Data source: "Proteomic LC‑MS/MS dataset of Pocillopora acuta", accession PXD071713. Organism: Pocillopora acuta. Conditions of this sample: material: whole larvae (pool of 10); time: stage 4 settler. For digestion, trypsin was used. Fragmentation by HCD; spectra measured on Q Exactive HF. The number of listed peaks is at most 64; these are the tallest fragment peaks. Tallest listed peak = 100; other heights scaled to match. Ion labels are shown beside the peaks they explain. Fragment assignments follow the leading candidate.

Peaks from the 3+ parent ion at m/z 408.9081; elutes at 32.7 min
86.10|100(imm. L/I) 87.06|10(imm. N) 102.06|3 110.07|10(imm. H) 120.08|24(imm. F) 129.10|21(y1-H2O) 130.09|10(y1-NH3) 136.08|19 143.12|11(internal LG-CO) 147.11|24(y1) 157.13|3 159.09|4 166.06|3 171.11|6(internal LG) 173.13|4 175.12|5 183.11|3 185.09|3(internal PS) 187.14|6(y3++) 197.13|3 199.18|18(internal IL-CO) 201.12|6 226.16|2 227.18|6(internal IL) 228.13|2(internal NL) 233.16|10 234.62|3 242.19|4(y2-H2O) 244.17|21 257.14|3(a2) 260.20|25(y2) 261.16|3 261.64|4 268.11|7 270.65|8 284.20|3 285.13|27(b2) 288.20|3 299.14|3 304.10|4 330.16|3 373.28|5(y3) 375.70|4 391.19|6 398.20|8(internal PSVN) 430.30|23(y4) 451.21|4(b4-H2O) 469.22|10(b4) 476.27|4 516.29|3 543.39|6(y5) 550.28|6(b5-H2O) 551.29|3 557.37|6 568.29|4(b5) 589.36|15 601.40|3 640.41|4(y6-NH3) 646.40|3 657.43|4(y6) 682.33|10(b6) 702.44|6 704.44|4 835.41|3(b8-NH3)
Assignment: FHPSVNLGILK, 99%
PTMs: none; Formula: C58H93N15O14; Monoisotopic mass: 1223.7026 Da; Measured neutral mass: 1223.702 Da